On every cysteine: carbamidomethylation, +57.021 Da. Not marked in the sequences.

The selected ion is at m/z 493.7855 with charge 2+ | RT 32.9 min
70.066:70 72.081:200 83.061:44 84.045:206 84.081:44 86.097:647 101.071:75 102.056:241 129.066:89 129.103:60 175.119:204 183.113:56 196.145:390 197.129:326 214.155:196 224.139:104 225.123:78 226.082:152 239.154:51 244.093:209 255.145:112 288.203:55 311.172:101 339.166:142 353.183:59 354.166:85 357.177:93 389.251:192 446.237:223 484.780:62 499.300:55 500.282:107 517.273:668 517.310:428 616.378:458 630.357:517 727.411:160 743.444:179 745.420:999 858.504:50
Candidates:
- QIEVQTIR, 99%
Backbone bonds with an ion: 7 of 7
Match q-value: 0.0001
Source protein: Family S28 unassigned peptidase (S28 family) (G4VRT6)
Taxon: Schistosoma mansoni
Order not fixed by the main ion series: none
Assigned peaks:
175.119,y(1)
288.203,y(2)
389.251,y(3)
517.310,y(4)
616.378,y(5)
745.420,y(6)
858.504,y(7)
499.300,y(4)-H2O
500.282,y(4)-NH3
727.411,y(6)-H2O
224.139,b(2)-H2O
225.123,b(2)-NH3
353.183,b(3)-H2O
354.166,b(3)-NH3
101.071,a(1)
214.155,a(2)
484.780,prec-H2O++
72.081,V immonium
84.045,E-H2O immonium
86.097,L/I immonium
102.056,E immonium
Probable second peptide in the scan: ENLLASSPR (2+), giving b(2) 244.093, b(3) 357.177, y(4) 446.237, y(5) 517.273, y(6) 630.357, y(7) 743.444

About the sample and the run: Species: Schistosoma mansoni. Experimental condition: material: esophageal fragment; time: adult, 45 days after mouse infection. Digested with trypsin.